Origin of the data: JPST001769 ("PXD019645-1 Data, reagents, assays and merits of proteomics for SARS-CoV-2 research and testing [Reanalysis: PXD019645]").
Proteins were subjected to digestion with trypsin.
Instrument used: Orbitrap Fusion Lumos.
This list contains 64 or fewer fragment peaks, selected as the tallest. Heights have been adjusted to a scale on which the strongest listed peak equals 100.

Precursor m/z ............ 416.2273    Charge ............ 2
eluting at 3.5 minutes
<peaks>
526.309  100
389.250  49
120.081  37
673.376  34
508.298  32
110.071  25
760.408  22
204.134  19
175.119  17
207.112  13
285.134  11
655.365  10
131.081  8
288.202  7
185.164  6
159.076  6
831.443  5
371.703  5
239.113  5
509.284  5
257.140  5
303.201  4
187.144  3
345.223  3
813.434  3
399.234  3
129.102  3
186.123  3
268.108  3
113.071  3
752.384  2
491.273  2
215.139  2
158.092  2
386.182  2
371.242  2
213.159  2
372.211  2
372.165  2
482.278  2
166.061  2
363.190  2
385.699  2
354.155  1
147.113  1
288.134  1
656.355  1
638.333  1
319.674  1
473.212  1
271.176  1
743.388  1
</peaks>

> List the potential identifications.
  ASFHTIR	very high

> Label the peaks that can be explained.
175.12: y1, 288.20: y2, 389.25: y3, 526.31: y4, 673.38: y5, 760.41: y6, 159.08: b2, 158.09: y1-NH3, 271.18: y2-NH3, 371.24: y3-H2O, 508.30: y4-H2O, 509.28: y4-NH3, 655.37: y5-H2O, 656.36: y5-NH3, 743.39: y6-NH3, 371.70: y6-H2O++, 288.13: b3-H2O, 131.08: a2, 831.44: precursor, 187.14: int. TI-CO, 215.14: int. TI, 239.11: int. HT, 257.14: int. FH-CO, 285.13: int. FH, 354.16: int. SFH-H2O, 372.17: int. SFH, 386.18: int. FHT, 473.21: int. SFHT, 110.07: imm(H), 120.08: imm(F)

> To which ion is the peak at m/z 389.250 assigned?
Identity of m/z 389.250: y3 - the last 3 residues (TIR), charge 1+.

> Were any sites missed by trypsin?
Zero missed sites.